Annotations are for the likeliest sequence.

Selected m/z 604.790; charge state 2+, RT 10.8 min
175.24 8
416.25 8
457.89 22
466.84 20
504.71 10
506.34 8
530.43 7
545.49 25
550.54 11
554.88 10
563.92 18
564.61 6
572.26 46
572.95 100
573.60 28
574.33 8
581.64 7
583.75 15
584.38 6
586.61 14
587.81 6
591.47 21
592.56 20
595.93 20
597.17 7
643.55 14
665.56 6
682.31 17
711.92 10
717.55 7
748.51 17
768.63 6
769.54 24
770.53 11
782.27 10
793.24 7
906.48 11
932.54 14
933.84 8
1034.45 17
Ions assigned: 175.24 y1 | 416.25 y3 | 466.84 y7^2+ | 545.49 y4 | 595.93 precursor-H2O^2+ | 665.56 y5-NH3 | 682.31 y5 | 769.54 y6 | 770.53 y6 13C | 793.24 b6 | 906.48 b7 | 932.54 y7 | 1034.45 b8
Ranked matches:
1. M(ox)EYSHEIKR (confidence 99%)
Formula: C51H81N15O17S | Backbone bonds with an ion: 7 of 8 | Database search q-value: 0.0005 | Order not shown by the fragments: M1-E2

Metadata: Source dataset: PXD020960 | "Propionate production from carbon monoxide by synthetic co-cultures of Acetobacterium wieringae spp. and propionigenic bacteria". Species in the dataset: Acetobacterium wieringae and Anaerotignum neopropionicum DSM 3847. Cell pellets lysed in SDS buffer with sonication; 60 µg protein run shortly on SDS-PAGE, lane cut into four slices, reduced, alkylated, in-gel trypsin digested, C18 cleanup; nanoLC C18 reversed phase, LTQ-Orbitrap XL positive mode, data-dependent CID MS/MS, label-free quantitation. Experimental condition: strain: Acetobacterium wieringae strain JM + Anaerotignum neopropionicum DSM 3847; material: cell pellet; treatment: carbon monoxide with 20 mM acetate; medium: basal medium with 1 mM formate, 0.1 g/L yeast extract, 20 mM acetate, CO/N2/CO2 (50:30:20) headspace; time: day 15; extract: SDS lysate, in-gel trypsin digest; fraction: gel slice 3. Digestion: trypsin. Peptide fragmentation: CID. MS2 resolution: low (0.5 m/z tolerance).